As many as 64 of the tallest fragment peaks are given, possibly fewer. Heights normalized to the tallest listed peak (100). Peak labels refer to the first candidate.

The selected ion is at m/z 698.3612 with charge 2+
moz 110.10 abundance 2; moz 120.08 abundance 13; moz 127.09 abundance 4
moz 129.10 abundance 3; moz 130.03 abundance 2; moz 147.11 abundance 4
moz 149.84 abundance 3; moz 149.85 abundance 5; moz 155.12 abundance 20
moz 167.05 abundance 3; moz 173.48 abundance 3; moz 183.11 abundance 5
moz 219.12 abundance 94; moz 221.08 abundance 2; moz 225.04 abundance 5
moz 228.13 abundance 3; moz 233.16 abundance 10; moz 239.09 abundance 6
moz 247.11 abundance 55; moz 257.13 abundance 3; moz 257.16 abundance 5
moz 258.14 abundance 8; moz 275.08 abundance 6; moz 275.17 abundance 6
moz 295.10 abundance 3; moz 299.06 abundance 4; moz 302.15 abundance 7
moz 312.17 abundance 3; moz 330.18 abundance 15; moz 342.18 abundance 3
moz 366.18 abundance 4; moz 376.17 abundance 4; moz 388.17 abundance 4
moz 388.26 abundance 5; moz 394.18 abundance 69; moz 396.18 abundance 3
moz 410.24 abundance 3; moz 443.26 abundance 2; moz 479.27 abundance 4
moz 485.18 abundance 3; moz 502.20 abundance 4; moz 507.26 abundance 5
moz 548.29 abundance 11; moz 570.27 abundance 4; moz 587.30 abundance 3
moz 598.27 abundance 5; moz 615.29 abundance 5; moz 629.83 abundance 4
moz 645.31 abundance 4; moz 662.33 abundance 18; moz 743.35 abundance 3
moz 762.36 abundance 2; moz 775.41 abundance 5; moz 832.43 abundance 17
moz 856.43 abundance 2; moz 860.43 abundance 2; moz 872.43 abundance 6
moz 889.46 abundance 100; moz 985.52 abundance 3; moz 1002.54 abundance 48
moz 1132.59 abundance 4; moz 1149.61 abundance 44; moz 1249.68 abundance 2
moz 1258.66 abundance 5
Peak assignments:
mz,ion
147.11,y1 +K
275.17,y2 +Q
388.26,y3 +L
548.29,y4 +C(cam)
662.33,y5 +N
775.41,y6 +I
832.43,y7 +G
889.46,y8 +G
1002.54,y9 +I
1149.61,y10 +F
247.11,b2 +M(ox)V
394.18,b3 +F
507.26,b4 +I
129.10,y1-H2O
257.16,y2-H2O
258.14,y2-NH3
645.31,y5-NH3
872.43,y8-NH3
985.52,y9-NH3
1132.59,y10-NH3
183.11,b2-CH4SO
330.18,b3-CH4SO
376.17,b3-H2O
443.26,b4-CH4SO
219.12,a2
366.18,a3
479.27,a4
228.13,IN internal
275.08,NC(cam) internal
342.18,GGIN internal
388.17,INC(cam) internal
120.08,imm(F)
Best hit: M(ox)VFIGGINC(cam)LQK - high, 99%
Mods: oxidation on M1 and carbamidomethylation on C9 | Elemental formula: C61H102N16O17S2 | Calculated mass: 1394.7050 Da | Mass error: +2.0 ppm | Cleavages seen: 10 of 11 | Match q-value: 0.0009 | Peptide ends: one end was not made by the enzyme | Order not shown by the fragments: M1-V2

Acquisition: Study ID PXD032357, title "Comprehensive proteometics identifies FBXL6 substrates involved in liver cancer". Sampled organism(s): Mus musculus. The sample: material: liver tissue; health: tumour-adjacent tissue. Digestion of the proteins employed trypsin. Instrument used: Orbitrap Fusion. Fragmentation used: HCD.